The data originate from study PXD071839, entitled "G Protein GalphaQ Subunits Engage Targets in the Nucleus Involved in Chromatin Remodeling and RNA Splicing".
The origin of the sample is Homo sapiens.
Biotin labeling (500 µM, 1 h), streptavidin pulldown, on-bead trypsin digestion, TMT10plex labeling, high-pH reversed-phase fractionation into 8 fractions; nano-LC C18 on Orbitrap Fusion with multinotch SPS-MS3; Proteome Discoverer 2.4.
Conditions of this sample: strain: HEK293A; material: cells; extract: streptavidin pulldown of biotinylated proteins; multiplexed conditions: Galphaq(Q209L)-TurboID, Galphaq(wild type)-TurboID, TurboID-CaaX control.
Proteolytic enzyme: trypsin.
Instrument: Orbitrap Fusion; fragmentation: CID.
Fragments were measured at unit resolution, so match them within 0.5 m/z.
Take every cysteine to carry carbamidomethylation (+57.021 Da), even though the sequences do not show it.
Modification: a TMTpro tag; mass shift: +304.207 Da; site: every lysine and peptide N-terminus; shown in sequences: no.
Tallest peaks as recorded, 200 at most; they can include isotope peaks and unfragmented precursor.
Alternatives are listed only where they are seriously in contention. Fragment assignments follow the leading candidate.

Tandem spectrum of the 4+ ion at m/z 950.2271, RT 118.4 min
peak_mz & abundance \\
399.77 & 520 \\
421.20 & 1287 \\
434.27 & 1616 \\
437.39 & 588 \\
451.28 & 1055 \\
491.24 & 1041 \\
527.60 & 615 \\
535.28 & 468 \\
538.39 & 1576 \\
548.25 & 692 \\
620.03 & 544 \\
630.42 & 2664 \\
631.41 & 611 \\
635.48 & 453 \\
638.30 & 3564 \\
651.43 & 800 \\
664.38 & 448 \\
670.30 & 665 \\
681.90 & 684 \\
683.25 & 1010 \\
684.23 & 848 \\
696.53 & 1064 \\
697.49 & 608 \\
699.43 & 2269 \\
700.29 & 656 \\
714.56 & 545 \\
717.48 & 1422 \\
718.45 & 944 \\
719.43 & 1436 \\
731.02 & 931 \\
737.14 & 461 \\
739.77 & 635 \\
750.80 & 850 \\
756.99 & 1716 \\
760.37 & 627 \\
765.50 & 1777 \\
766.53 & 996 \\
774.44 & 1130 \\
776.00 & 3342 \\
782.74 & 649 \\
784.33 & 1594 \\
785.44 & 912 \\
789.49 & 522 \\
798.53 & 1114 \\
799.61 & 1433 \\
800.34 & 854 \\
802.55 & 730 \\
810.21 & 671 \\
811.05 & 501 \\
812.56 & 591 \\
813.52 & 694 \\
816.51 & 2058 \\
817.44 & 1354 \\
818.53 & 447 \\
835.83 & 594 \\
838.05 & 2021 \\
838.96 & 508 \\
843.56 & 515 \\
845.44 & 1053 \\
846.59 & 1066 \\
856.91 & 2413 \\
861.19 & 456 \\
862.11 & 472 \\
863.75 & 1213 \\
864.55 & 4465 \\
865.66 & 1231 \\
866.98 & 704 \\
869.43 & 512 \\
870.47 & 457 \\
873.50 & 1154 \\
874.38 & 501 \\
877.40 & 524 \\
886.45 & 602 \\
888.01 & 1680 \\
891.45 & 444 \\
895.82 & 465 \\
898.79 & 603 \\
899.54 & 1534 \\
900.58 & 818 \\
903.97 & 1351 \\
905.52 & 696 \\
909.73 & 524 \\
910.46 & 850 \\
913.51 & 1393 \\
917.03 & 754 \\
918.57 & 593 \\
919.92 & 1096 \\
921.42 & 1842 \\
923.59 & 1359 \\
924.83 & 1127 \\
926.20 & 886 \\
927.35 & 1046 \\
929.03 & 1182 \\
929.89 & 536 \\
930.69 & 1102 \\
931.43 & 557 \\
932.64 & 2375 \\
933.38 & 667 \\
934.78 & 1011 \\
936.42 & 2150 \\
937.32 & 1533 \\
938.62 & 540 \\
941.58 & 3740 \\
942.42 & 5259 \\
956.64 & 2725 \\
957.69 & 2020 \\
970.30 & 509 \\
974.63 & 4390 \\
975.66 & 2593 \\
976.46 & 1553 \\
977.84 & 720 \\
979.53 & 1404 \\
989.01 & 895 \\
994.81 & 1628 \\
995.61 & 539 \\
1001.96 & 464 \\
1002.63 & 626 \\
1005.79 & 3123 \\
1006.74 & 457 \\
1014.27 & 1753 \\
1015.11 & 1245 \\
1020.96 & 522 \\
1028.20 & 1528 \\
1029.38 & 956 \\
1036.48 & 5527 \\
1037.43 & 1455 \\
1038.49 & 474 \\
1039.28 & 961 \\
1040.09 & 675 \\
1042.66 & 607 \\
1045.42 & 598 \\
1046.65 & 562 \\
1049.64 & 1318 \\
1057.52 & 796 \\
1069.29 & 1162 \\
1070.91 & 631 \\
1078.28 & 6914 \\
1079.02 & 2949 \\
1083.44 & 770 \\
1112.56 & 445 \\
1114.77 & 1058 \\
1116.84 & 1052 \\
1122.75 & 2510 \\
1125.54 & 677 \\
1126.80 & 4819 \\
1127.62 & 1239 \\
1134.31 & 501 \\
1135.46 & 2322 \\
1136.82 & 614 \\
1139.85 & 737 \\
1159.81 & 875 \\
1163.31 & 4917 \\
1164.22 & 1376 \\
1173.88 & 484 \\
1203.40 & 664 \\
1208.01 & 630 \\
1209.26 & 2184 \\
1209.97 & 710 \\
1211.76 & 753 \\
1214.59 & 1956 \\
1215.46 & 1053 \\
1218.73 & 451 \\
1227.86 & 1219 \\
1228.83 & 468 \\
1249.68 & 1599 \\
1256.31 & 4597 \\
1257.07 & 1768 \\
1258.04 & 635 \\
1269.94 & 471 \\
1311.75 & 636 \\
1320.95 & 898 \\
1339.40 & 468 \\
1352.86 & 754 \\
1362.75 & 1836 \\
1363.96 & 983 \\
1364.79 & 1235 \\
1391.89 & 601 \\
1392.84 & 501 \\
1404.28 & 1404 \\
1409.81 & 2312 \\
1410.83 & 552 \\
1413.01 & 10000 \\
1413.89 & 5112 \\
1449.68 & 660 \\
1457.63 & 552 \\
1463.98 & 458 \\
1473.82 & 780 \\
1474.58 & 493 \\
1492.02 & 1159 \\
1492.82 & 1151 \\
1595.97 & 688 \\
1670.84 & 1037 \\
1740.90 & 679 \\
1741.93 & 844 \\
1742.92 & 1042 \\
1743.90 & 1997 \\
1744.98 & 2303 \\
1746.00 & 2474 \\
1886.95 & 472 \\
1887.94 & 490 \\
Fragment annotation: y3 +VFR at 421.20, y5 +FD at 683.25, y6 +T at 784.33, y7 +D at 899.54, y9^2 +KE at 731.02, y10^2 +H at 799.61, y15^2 at 1049.64, y16^2 +G at 1078.28, y18^2 +GL at 1163.31, y18^3 at 776.00, y19^2 +E at 1227.86, y20^2 +G at 1256.31, y21^2 +E at 1320.95, y23^2 +PS at 1413.01, y23^3 at 942.42, y25^2 +GT at 1492.02, b1 +E at 434.27, b3 +PV at 630.42, b4 +S at 717.48, b5 +V at 816.51, b6 +G at 873.50, b7 +T at 974.63, b12 at 1473.82, b17 at 1886.95, b19^2 +GQ at 1036.48, b24^3 at 1005.79, b27^3 +TFD at 1126.80, b4-18 at 699.43, b5-18 at 798.53, b7-18 or y13^2 at 956.64, b3 13C at 631.41, b4-18 13C at 700.29, y6 13C at 785.44, b5 13C at 817.44, b6 13C at 874.38, y7 13C at 900.58, b7 13C at 975.66, b17 13C at 1887.94
Proposed peptides:
#1 EPVSVGTPSEGEGLGADGQEHKEDTFDVFR, probability 99%
Modified residues: only the fixed ones; Formula: C152[13C]14H255N39[15N]4O58; Calculated mass: 3796.8677 Da; Mass error: +3.0 ppm; Share of listed intensity explained: 34%; Neutral mass: 3796.879 Da; Order taken from the database: P2-V3, P8-S9, G13-L14, A16-D17, G18-Q19, K22-E23, F26-D27, V28-R30